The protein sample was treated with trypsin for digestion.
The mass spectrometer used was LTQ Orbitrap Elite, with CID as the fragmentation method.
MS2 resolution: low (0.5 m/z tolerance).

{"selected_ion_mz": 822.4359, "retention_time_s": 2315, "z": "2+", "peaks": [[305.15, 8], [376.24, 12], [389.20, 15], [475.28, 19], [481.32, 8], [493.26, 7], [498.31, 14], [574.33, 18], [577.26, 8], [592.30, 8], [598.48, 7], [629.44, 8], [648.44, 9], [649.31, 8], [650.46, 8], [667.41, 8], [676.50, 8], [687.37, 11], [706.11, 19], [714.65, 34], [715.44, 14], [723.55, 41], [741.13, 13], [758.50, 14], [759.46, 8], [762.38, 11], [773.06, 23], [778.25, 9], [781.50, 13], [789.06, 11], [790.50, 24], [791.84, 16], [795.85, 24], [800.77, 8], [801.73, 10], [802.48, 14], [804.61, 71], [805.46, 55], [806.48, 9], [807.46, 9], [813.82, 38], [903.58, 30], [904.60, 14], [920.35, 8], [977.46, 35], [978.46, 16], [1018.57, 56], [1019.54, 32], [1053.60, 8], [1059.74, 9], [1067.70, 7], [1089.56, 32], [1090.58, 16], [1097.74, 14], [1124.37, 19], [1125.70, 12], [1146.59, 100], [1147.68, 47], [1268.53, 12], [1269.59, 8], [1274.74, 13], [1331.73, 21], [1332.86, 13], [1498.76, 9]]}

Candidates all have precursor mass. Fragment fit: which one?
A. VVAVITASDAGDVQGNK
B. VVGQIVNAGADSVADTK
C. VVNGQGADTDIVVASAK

C, that is, VVNGQGADTDIVVASAK. Matching the b and y ions to the spectrum gives 5 for A, 6 for B and 17 for C.

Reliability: 0.99
Ion assignments:
mz,ion
305.15,y3
376.24,y4
475.28,y5
481.32,b5-NH3
498.31,b5
574.33,y6
598.48,a7
687.37,y7
723.55,y15(2+)
773.06,y16(2+)
802.48,y8
813.82,parent-H2O(2+)
903.58,y9
904.60,y9 13C
1018.57,y10
1019.54,y10 13C
1089.56,y11
1090.58,y11 13C
1146.59,y12
1147.68,y12 13C
1268.53,b13
1269.59,b13 13C
1274.74,y13
1331.73,y14
1332.86,y14 13C